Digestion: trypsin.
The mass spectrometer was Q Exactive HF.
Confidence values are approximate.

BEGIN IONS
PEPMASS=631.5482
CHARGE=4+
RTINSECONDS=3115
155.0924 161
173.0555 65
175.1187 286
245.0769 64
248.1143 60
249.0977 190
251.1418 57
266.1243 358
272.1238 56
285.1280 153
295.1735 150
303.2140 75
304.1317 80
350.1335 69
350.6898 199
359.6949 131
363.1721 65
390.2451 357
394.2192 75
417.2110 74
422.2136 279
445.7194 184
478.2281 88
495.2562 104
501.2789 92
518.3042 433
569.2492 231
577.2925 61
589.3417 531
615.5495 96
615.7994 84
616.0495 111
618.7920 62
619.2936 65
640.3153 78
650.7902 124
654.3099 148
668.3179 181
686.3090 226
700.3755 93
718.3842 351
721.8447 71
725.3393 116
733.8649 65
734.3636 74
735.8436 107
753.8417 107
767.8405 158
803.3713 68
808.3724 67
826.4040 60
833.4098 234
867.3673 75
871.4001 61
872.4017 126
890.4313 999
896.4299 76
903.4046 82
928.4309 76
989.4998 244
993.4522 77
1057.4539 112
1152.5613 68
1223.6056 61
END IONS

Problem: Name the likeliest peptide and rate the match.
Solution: HQGVM[Oxidation]VGM[Oxidation]GQKDAYVGDEAQSKR (99%)

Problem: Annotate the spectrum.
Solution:
| m/z | ion |
|---|---|
| 890.4313 | y8+ |
| 589.3417 | y5+ |
| 518.3042 | y4+ |
| 266.1243 | b2+ |
| 390.2451 | y3+ |
| 718.3842 | y6+ |
| 175.1187 | y1+ |
| 422.2136 | b4+ |
| 989.4998 | y9+ |
| 833.4098 | y7+ |
| 569.2492 | b5+ |
| 686.3090 | b13++ |
| 350.6898 | y6-H2O++ |
| 249.0977 | b2-NH3+ |
| 445.7194 | y8++ |
| 668.3179 | b6+ |
| 767.8405 | b14++ |
| 285.1280 | b5++ |
| 295.1735 | y5++ |
| 359.6949 | y6++ |
| 650.7902 | b12++ |
| 725.3393 | b7+ |
| 1057.4539 | b10+ |
| 616.0495 | precursor-CH4SO++++ 2nd isotope |
| 495.2562 | y9++ |
| 615.5495 | precursor-CH4SO++++ |
| 700.3755 | y6-H2O+ |
| 501.2789 | y4-NH3+ |
| 478.2281 | internal-KDAY |
| 615.7994 | precursor-CH4SO++++ isotope |
| 903.4046 | b17++ |
| 304.1317 | internal-GVM[Oxidation] |
| 993.4522 | b10-CH4SO+ |
| 928.4309 | y17++ |
| 896.4299 | y17-CH4SO++ |
| 303.2140 | y2+ |
| 394.2192 | a4+ |
| 417.2110 | y7++ |
| 734.3636 | y13++ isotope |
| 350.1335 | internal-DAY |
| 1152.5613 | y10+ |
| 808.3724 | b15-H2O++ |
| 363.1721 | b7++ |
| 619.2936 | y17+++ |
| 173.0555 | internal-GD |
| 733.8649 | y13++ |
| 245.0769 | internal-DE |
| 1223.6056 | y11+ |
| 248.1143 | b2-H2O+ |
| 826.4040 | y15++ |
| 251.1418 | y4-NH3++ |
| 272.1238 | internal-VGD |

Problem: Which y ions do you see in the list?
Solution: y1, y2, y3, y4, y5, y6, y7, y8, y9, y10, y11, y13, y15 and y17.

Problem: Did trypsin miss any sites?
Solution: Cleavage was missed after K11 and K22, for a total of 2.

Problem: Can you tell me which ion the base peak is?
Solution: The signal at m/z 890.4313 corresponds to y8+, namely the last 8 residues (GDEAQSKR), charge 1+.

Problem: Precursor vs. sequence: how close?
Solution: Since the calculated m/z is 631.5483, the error works out to -0.2 ppm.